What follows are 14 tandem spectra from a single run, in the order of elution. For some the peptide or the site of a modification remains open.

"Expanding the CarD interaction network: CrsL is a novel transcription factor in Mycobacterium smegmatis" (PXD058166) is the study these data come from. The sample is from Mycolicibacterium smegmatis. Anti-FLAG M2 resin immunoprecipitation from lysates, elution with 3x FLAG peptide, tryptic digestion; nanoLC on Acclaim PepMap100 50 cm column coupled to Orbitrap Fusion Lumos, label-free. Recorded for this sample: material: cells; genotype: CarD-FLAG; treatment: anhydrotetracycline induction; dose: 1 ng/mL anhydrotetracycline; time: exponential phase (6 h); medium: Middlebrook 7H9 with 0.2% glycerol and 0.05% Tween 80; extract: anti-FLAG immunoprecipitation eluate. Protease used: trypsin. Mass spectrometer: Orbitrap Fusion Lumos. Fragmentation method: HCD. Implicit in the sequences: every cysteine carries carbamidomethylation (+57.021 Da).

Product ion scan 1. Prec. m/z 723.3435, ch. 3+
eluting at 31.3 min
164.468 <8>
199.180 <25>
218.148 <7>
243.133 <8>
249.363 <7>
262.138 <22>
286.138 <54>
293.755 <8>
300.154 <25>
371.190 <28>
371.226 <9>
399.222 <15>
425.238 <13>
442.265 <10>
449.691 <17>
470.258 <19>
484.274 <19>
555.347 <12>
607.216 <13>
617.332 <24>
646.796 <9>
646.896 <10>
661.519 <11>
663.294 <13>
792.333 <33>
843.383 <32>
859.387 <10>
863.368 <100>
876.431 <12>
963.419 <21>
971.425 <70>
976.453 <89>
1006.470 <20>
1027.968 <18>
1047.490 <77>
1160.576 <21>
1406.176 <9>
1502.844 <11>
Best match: ILNEMRDQYEQMAEKNR [90%]
Molecular formula: C89H146N28O31S2; Backbone bonds with an ion: 5 of 16; From protein: Keratin, type I cytoskeletal 16 (KRT16, P08779)
Matched peaks: y15^2 (971.425) | a2 (199.180) | y5 (617.332) | b4 (470.258) | y16^2 (1027.968) | y7 (876.431) | a4 (442.265) | b10^2 (646.796)

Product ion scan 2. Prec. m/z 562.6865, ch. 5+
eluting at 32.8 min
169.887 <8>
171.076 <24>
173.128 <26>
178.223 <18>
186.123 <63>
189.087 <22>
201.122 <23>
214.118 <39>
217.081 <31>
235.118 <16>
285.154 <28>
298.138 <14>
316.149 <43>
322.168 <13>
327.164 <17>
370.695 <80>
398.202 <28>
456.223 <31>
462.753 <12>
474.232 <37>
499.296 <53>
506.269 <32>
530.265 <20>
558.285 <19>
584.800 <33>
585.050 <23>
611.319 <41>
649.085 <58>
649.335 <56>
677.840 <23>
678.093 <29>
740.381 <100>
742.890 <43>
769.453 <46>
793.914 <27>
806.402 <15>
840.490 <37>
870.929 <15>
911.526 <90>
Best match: TDTGVHATGQVAHVDVPAEALPHAYPR [60%]
Matched peaks: y6 (740.381) | y6^2 (370.695) | y11^2 (611.319) | y4 (506.269) | b2 (217.081) | GQV internal (285.154) | a2 (189.087) | b16^3 (530.265) | PAE internal (298.138) | y5^2 (322.168) | y8^2 (462.753)

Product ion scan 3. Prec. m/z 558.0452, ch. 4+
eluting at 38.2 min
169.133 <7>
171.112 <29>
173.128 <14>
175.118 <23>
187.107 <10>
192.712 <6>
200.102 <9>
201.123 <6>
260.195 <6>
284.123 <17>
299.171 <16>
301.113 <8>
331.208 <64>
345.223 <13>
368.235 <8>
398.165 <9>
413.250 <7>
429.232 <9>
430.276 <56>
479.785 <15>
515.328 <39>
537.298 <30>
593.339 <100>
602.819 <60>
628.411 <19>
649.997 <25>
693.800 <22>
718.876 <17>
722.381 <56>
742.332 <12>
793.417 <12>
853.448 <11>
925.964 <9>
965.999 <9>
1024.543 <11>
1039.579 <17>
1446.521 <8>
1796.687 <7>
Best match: VAQGDLTVRVPADNAEYVGVR [90%]
Molecular formula: C96H157N29O32; Backbone bonds with an ion: 9 of 20; From protein: RNA polymerase-binding transcription factor CarD (carD, A0R561)
Matched peaks: y5 (593.339) | y3 (331.208) | y6 (722.381) | y4 (430.276) | b2 (171.112) | y1 (175.118) | b10 (1039.579) | PAD internal (284.123) | b14^2 (718.876) | b3 (299.171) | TV-28 internal (173.128) | y7 (793.417) | AQ internal (200.102) | y18^2 (965.999) | DLTV internal (429.232) | PADN internal (398.165) | QGD internal (301.113) | y4-17 (413.250) | TV internal (201.123)

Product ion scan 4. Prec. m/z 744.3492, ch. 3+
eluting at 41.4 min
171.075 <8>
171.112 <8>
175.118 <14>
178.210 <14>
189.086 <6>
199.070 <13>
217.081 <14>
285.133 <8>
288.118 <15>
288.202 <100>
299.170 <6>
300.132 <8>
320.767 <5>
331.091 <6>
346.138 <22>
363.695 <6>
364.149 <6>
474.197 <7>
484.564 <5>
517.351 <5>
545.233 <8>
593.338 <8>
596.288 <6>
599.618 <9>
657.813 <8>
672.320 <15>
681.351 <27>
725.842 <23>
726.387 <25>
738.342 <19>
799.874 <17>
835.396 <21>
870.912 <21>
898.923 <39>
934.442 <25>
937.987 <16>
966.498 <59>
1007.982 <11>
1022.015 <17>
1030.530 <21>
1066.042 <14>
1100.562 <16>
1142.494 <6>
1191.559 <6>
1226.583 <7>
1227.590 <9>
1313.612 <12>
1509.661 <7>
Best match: ESFAGAAFHSAQWDHSVDLR [90%]
Molecular formula: C99H139N29O31; Backbone bonds with an ion: 9 of 19
Matched peaks: y2 (288.202) | y16^2 (898.923) | y6 (726.387) | y17^2 (934.442) | y12^2 (725.842) | b3-18 (346.138) | parent-18^3 (738.342) | y18^3 (672.320) | b2 (217.081) | y1 (175.118) | b2-18 (199.070) | y11 (1313.612) | y18^2 (1007.982) | y10 M+1 (1227.590) | FH internal (285.133) | b6-18 (545.233) | b5-18 (474.197) | y10 (1226.583) | b3 (364.149) | a2 (189.086) | y6^2 (363.695)

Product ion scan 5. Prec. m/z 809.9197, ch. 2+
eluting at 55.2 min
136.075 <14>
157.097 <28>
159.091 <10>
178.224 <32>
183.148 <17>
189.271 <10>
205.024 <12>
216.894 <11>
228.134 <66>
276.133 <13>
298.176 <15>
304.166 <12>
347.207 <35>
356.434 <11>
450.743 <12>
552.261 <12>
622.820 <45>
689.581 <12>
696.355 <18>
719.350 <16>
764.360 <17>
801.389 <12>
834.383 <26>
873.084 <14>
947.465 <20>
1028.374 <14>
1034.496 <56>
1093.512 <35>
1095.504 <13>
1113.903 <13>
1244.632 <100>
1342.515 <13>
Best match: VGAFPISIDSAELDGK [90%]
Molecular formula: C72H115N17O25; Backbone bonds with an ion: 7 of 15; From protein: Trehalose-6-phosphate synthase (otsA, A0R4M9)
Matched peaks: y12 (1244.632) | b3 (228.134) | y10 (1034.496) | y12^2 (622.820) | b2 (157.097) | y8 (834.383) | y9 (947.465) | y13^2 (696.355) | y7 (719.350) | PIS internal (298.176) | GAF internal (276.133)

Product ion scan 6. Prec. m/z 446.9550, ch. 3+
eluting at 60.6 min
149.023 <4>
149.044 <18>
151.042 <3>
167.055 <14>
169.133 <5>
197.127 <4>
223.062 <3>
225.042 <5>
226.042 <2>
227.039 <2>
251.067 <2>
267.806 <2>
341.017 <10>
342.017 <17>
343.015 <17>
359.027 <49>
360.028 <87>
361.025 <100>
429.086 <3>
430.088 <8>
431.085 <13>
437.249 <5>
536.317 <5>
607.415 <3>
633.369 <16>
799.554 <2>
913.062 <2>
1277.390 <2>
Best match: LLAPVLVPVVYR [90%]
Molecular formula: C66H111N15O14; Backbone bonds with an ion: 4 of 11; From protein: Uncharacterized protein (MSMEG_6434, A0R659)
Matched peaks: y5 (633.369) | y4 (536.317) | y3 (437.249) | b6 (607.415)

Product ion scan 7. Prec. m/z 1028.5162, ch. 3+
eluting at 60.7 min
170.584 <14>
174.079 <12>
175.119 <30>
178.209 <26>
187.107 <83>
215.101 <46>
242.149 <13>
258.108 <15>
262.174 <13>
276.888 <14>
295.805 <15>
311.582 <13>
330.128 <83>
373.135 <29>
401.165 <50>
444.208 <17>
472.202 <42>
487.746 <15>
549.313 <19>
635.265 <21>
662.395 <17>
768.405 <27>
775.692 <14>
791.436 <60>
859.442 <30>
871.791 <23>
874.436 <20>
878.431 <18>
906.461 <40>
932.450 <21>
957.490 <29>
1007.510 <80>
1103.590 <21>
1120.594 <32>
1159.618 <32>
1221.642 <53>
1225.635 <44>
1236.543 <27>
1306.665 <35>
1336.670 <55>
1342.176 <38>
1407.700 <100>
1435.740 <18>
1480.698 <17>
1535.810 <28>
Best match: DVDAAYMNKVELQAKADTLTDEINFLR [99%]
Molecular formula: C134H215N35O46S; Backbone bonds with an ion: 18 of 26
Matched peaks: y12 (1407.700) | a2 (187.107) | b3 (330.128) | y8 (1007.510) | y6 (791.436) | y11 (1336.670) | y10 (1221.642) | b4 (401.165) | b2 (215.101) | b5 (472.202) | y7 (906.461) | y23^2 (1342.176) | y22^2 (1306.665) | y9 (1120.594) | y20^2 (1159.618) | y1 (175.119) | y15-17^2 (859.442) | y13 (1535.810) | b11 (1236.543) | y13^2 (768.405) | b6 (635.265) | b16^2 (874.436) | y4 (549.313) | a5 (444.208) | y5 (662.395) | DAA internal (258.108) | LQ internal (242.149)

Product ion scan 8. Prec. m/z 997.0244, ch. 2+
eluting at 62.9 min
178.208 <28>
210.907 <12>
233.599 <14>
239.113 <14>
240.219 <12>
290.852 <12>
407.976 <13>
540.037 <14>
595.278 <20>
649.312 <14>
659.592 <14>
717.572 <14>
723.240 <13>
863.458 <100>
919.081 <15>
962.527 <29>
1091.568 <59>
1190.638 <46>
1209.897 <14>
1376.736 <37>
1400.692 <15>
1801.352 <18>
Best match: AINNGFSVVEVPITFTER [90%]
Molecular formula: C90H141N23O28; Backbone bonds with an ion: 5 of 17; From protein: Polyprenol monophosphomannose synthase (ppm1, A0QZ12)
Matched peaks: y7 (863.458) | y9 (1091.568) | y10 (1190.638) | y12 (1376.736) | y8 (962.527)

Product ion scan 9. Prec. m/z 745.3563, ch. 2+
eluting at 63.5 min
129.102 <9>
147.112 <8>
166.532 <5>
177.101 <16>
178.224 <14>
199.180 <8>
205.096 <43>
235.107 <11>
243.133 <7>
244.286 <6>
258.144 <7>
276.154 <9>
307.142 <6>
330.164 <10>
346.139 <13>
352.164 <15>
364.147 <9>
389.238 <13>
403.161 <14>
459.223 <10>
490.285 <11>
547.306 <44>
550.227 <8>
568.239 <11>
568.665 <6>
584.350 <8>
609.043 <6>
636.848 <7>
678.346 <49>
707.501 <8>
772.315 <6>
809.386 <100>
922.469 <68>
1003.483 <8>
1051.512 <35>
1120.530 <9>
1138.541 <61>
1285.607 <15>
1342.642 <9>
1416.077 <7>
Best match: FGFSEIMMGTLEK [99%]
Molecular formula: C67H104N14O20S2; Backbone bonds with an ion: 12 of 12; From protein: DNA-directed RNA polymerase subunit beta (rpoB, P60281)
Matched peaks: y7 (809.386) | y8 (922.469) | y10 (1138.541) | y6 (678.346) | y5 (547.306) | b2 (205.096) | y9 (1051.512) | a2 (177.101) | b3 (352.164) | y11 (1285.607) | y3 (389.238) | FSE-18 internal (346.139) | y4 (490.285) | FS internal (235.107) | b5 (568.239) | SEI internal (330.164) | y10-18 (1120.530) | y2 (276.154) | FSE internal (364.147) | y12 (1342.642) | y1-18 (129.102) | b5-18 (550.227) | y1 (147.112) | EI internal (243.133) | y2-18 (258.144)

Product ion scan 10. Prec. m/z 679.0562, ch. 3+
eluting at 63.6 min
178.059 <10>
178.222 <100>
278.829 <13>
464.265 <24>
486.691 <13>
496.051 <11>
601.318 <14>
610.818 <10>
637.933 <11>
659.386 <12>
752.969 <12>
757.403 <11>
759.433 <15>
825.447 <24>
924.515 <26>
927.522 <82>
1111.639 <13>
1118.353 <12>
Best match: IGQQADLVVIAPATADLLAR [60%]
Matched peaks: y9 (927.522) | b9 (924.515) | b8 (825.447) | y9^2 (464.265) | y7 (759.433) | y11 (1111.639)

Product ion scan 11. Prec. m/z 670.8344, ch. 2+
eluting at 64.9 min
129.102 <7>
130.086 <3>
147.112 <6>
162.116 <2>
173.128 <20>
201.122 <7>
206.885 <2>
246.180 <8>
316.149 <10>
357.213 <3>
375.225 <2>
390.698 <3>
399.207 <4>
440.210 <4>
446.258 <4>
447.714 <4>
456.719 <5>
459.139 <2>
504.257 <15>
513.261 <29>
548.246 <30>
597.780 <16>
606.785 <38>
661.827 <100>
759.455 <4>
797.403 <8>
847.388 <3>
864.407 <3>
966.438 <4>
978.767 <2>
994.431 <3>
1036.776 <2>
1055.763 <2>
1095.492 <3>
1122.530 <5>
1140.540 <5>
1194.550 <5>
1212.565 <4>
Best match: ADTYESVTVEVK [90%]
Molecular formula: C58H93N13O23; Backbone bonds with an ion: 3 of 11; From protein: Delta3,5-delta2,4-dienoyl-CoA isomerase (MSMEG_6353, A0R5Y0)
Matched peaks: parent-18^2 (661.827) | ESV internal (316.149) | y2 (246.180) | y1-18 (129.102) | y1 (147.112) | b11 (1194.550) | b9 (966.438) | y1-17 (130.086) | y3-18 (357.213) | b10 (1095.492) | y3 (375.225)

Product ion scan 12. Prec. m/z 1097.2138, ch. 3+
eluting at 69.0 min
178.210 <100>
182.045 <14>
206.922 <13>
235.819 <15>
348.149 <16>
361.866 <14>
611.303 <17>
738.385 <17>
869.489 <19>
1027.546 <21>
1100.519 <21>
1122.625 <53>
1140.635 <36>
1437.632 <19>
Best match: FSLTHGLLASLPSSEAVTTNYDNLFETAYK [60%]
Matched peaks: b11-18 (1122.625) | b11 (1140.635) | b10 (1027.546) | y9 (1100.519) | b8 (869.489) | y5 (611.303) | b7-18 (738.385)

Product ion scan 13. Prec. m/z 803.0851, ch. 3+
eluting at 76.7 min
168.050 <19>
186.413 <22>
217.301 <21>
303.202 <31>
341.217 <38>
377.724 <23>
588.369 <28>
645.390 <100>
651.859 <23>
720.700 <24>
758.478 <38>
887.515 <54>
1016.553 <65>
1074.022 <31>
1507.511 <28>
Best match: AAVVLCDIEGLSYEEIGATLGVK [90%]
Molecular formula: C106H175N25O36S; Backbone bonds with an ion: 7 of 22; From protein: ECF RNA polymerase sigma factor SigE (sigE, A0R2D4)
Matched peaks: y7 (645.390) | y10 (1016.553) | y9 (887.515) | b4 (341.217) | y8 (758.478) | y3 (303.202) | y6 (588.369)

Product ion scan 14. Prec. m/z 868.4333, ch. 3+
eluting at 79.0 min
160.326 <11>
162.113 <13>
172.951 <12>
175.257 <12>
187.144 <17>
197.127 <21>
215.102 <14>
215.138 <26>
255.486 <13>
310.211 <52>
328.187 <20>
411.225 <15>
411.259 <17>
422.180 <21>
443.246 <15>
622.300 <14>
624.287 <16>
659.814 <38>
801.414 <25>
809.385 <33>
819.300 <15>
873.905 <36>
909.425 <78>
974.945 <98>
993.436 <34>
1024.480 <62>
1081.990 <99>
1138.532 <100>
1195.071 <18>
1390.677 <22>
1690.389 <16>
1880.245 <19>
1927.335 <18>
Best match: LTILDVMAEAIDRPDEMSPYAPR [90%]
Molecular formula: C113H183N29O37S2; Backbone bonds with an ion: 9 of 22; From protein: Polyribonucleotide nucleotidyltransferase (pnp, A0QVQ5)
Matched peaks: y20^2 (1138.532) | y19^2 (1081.990) | y17^2 (974.945) | y16^2 (909.425) | y18^2 (1024.480) | b3-18 (310.211) | y11^2 (659.814) | y15^2 (873.905) | y14^2 (809.385) | b2 (215.138) | b2-18 (197.127) | LDV internal (328.187) | y21^2 (1195.071) | a2 (187.144) | TILD internal (443.246) | DV internal (215.102)